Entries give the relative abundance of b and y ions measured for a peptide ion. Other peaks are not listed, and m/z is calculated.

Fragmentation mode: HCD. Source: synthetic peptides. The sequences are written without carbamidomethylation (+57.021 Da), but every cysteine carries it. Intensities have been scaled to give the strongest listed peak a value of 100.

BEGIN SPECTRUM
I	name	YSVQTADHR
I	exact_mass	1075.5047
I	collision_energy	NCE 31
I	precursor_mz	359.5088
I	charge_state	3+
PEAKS
[312.178,100] [y2];
[599.290,61] [y5];
[727.348,44] [y6];
[175.119,27] [y1];
[498.242,23] [y4];
[457.228,22] [y8(2+)];
[427.205,21] [y3];
[364.178,18] [y6(2+)];
[251.103,16] [b2];
[413.712,10] [y7(2+)];
[300.148,8] [y5(2+)];
[156.593,7] [y2(2+)];
[249.625,5] [y4(2+)];
[214.106,5] [y3(2+)];
[478.230,2] [b4];
[579.277,1] [b5];
[650.314,1] [b6];
[826.417,1] [y7]
END SPECTRUM

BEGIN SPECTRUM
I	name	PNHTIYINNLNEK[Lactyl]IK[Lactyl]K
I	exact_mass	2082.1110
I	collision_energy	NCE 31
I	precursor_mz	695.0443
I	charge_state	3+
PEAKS
[903.515,100] [y6];
[347.229,86] [y2];
[726.357,68] [b6];
[147.113,51] [y1];
[563.294,38] [b5];
[460.313,32] [y3];
[789.472,28] [y5];
[534.267,27] [b9(2+)];
[660.429,26] [y4];
[450.210,23] [b4];
[839.441,23] [b7];
[1067.527,22] [b9];
[477.246,21] [b8(2+)];
[953.484,21] [b8];
[1016.599,14] [y7];
[212.103,13] [b2];
[363.682,13] [b6(2+)];
[349.162,11] [b3];
[1130.642,11] [y8];
[1244.684,6] [y9];
[590.809,6] [b10(2+)];
[812.410,6] [b13(2+)];
[420.224,5] [b7(2+)];
[1423.696,4] [b12];
[817.462,4] [y12(2+)];
[712.352,3] [b12(2+)];
[508.803,3] [y7(2+)];
[1180.611,3] [b10];
[282.150,1] [b5(2+)];
[679.388,1] [y10(2+)];
[565.824,1] [y8(2+)];
[647.831,1] [b11(2+)];
[330.718,1] [y4(2+)];
[225.608,1] [b4(2+)];
[1294.654,1] [b11]
END SPECTRUM

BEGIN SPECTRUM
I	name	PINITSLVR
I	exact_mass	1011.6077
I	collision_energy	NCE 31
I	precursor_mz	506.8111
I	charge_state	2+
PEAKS
[802.478,100] [y7];
[575.351,33] [y5];
[325.187,30] [b3];
[211.144,26] [b2];
[915.562,24] [y8];
[688.435,20] [y6];
[175.119,16] [y1];
[474.303,12] [y4];
[438.271,4] [b4];
[274.187,3] [y2];
[387.271,2] [y3];
[539.319,1] [b5];
[739.435,1] [b7];
[626.351,1] [b6];
[344.721,1] [y6(2+)]
END SPECTRUM

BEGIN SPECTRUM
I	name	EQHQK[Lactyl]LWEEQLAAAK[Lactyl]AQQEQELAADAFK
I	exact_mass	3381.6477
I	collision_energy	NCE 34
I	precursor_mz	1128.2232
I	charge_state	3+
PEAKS
[836.426,100] [b6];
[622.320,93] [y6];
[1448.702,87] [y13];
[1121.547,73] [y10];
[551.282,73] [y5];
[1022.505,65] [b7];
[480.245,64] [y4];
[258.108,63] [b2];
[1151.548,58] [b8];
[723.342,58] [b5];
[735.404,56] [y7];
[1377.664,55] [y12];
[365.218,52] [y3];
[1280.591,51] [b9];
[1249.606,47] [y11];
[704.828,46] [b10(2+)];
[864.446,45] [y8];
[1521.733,44] [b11];
[1408.649,44] [b10];
[1648.818,44] [y14];
[992.505,44] [y9];
[294.181,41] [y2];
[1592.770,40] [b12];
[147.113,39] [y1];
[640.799,29] [b9(2+)];
[1734.845,28] [b14];
[576.278,25] [b8(2+)];
[1663.807,25] [b13];
[761.370,23] [b11(2+)];
[523.226,23] [b4];
[1719.855,22] [y15];
[796.889,21] [b12(2+)];
[832.407,17] [b13(2+)];
[1790.892,13] [y16];
[395.167,10] [b3];
[511.756,10] [b7(2+)]
END SPECTRUM

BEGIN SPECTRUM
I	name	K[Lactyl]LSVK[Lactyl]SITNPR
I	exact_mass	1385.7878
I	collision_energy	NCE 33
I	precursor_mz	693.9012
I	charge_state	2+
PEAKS
[1073.595,100] [y9];
[887.495,36] [y7];
[687.378,35] [y6];
[401.239,25] [b3];
[314.207,23] [b2];
[986.563,21] [y8];
[175.119,19] [y1];
[1186.679,13] [y10];
[272.172,12] [y2];
[487.262,9] [y4];
[600.346,7] [y5];
[386.215,4] [y3];
[444.251,3] [y7(2+)]
END SPECTRUM

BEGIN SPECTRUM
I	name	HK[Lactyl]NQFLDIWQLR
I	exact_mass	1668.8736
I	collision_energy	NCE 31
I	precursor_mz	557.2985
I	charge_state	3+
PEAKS
[602.341,100] [y4];
[830.452,69] [y6];
[727.352,45] [b5];
[175.119,44] [y1];
[580.284,39] [b4];
[715.425,35] [y5];
[955.463,32] [b7];
[338.182,30] [b2];
[943.536,28] [y7];
[290.646,27] [b4(2+)];
[416.262,26] [y3];
[288.203,25] [y2];
[226.616,21] [b3(2+)];
[452.225,12] [b3];
[364.180,8] [b5(2+)];
[358.216,5] [y5(2+)];
[478.235,5] [b7(2+)];
[840.436,5] [b6]
END SPECTRUM

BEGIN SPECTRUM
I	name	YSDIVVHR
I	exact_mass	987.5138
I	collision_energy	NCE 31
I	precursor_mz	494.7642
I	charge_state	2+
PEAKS
[510.315,100] [y4];
[738.426,78] [y6];
[825.458,71] [y7];
[411.246,59] [y3];
[623.399,58] [y5];
[366.130,57] [b3];
[175.119,50] [y1];
[413.233,34] [y7(2+)];
[312.178,28] [y2];
[251.103,28] [b2];
[369.716,12] [y6(2+)];
[255.661,7] [y4(2+)];
[578.282,4] [b5];
[479.214,2] [b4]
END SPECTRUM

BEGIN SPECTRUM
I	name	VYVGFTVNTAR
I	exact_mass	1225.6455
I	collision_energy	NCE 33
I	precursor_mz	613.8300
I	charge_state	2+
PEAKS
[865.453,100] [y8];
[964.521,75] [y9];
[263.139,54] [b2];
[661.363,30] [y6];
[808.431,20] [y7];
[175.119,20] [y1];
[560.315,11] [y5];
[461.247,10] [y4];
[1127.584,6] [y10];
[246.156,3] [y2]
END SPECTRUM

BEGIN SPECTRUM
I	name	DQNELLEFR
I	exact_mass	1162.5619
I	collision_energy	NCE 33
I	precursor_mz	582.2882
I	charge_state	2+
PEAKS
[920.484,100] [y7];
[564.314,71] [y4];
[677.398,68] [y5];
[244.093,61] [b2];
[322.187,58] [y2];
[451.230,45] [y3];
[806.441,39] [y6];
[175.119,31] [y1];
[358.136,12] [b3];
[487.178,11] [b4]
END SPECTRUM

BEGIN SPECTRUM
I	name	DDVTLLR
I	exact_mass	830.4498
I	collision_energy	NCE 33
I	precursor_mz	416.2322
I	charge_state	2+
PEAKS
[502.335,100] [y4];
[175.119,39] [y1];
[601.403,36] [y5];
[401.287,28] [y3];
[231.061,26] [b2];
[288.203,14] [y2];
[716.430,2] [y6];
[330.130,2] [b3];
[431.177,1] [b4]
END SPECTRUM

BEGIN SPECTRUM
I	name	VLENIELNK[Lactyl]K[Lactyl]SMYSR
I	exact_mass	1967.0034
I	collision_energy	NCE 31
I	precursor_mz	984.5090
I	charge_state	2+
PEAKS
[1399.689,100] [y10];
[175.119,86] [y1];
[643.287,71] [y5];
[213.160,70] [b2];
[1157.562,69] [y8];
[1270.646,59] [y9];
[843.403,47] [y6];
[425.214,37] [y3];
[456.245,36] [b4];
[262.151,34] [y2];
[342.202,25] [b3];
[1043.519,20] [y7];
[556.255,16] [y4];
[569.329,10] [b5];
[522.263,10] [y7(2+)];
[1543.804,10] [b12];
[772.405,9] [b12(2+)];
[700.348,7] [y10(2+)];
[811.456,6] [b7];
[698.372,6] [b6];
[1626.816,3] [y12];
[878.433,3] [y13(2+)]
END SPECTRUM

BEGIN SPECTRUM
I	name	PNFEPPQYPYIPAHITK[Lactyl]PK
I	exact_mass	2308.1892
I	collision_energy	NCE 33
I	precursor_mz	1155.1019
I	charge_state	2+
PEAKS
[911.499,100] [y15(2+)];
[1336.762,62] [y11];
[963.562,55] [y8];
[212.103,47] [b2];
[359.171,30] [b3];
[1821.990,28] [y15];
[244.166,26] [y2];
[488.214,25] [b4];
[973.441,18] [b8];
[1499.826,18] [y12];
[545.329,17] [y4];
[444.282,13] [y3];
[1724.937,12] [y14];
[862.972,12] [y14(2+)];
[585.267,11] [b5];
[147.113,7] [y1];
[810.378,6] [b7];
[795.472,6] [y6];
[658.413,5] [y5];
[1106.575,4] [y18(2+)]
END SPECTRUM

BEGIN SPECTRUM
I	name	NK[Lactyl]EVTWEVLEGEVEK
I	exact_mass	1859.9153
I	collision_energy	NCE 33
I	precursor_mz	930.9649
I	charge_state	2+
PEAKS
[315.166,100] [b2];
[444.209,62] [b3];
[1318.652,40] [y11];
[803.415,33] [y7];
[561.288,32] [y5];
[1217.605,31] [y10];
[690.330,25] [y6];
[1031.526,24] [y9];
[1417.721,20] [y12];
[1546.764,15] [y13];
[902.483,15] [y8];
[147.113,15] [y1];
[276.155,10] [y2];
[375.224,10] [y3];
[543.277,7] [b4];
[480.227,5] [b7(2+)]
END SPECTRUM

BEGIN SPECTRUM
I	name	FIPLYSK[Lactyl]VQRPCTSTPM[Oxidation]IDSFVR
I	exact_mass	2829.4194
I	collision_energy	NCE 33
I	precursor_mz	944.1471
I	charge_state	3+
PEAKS
[508.288,100] [y4];
[175.119,51] [y1];
[261.160,37] [b2];
[980.487,36] [y8];
[1561.820,34] [b12];
[490.747,31] [y8(2+)];
[736.399,14] [y6];
[358.213,12] [b3]
END SPECTRUM